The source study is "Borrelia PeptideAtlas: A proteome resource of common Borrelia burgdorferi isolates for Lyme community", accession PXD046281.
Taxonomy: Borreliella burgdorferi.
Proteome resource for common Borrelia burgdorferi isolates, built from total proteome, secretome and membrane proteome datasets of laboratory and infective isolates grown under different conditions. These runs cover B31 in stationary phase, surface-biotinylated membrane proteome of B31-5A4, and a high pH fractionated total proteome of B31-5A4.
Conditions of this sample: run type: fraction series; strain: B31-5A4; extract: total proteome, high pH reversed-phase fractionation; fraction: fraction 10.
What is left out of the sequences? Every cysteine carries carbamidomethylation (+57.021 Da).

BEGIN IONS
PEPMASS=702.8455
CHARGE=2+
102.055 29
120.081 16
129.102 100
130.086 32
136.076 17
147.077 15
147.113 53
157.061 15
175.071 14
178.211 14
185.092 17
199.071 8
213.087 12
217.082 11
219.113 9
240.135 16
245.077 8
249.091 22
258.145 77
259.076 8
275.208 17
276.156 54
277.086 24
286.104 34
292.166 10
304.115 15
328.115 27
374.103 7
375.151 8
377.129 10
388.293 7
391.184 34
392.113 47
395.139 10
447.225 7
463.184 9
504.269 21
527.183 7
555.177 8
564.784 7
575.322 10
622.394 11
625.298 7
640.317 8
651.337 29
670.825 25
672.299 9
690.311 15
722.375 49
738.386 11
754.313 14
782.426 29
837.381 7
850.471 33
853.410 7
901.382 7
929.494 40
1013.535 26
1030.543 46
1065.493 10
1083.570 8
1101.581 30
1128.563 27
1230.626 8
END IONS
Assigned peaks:
* 147.11 = y1
* 275.21 = y2
* 388.29 = y3
* 622.39 = y5
* 782.43 = y6
* 929.49 = y7
* 1030.54 = y8
* 1101.58 = y9
* 1230.63 = y10
* 175.07 = b2
* 304.12 = b3
* 375.15 = b4
* 129.10 = y1-H2O
* 130.09 = y1-NH3
* 1083.57 = y9-H2O
* 157.06 = b2-H2O
* 286.10 = b3-H2O
* 147.08 = a2
* 377.13 = FCS-H2O internal
* 395.14 = FCS internal
* 102.06 = E immonium
* 120.08 = F immonium
Best hit: SSEATFCSFLKK
Assignment confidence: 99%
Modifications: only the fixed ones
Chemical formula: C62H97N15O20S
Theoretical neutral mass: 1403.6755 Da
Matched intensity: 41%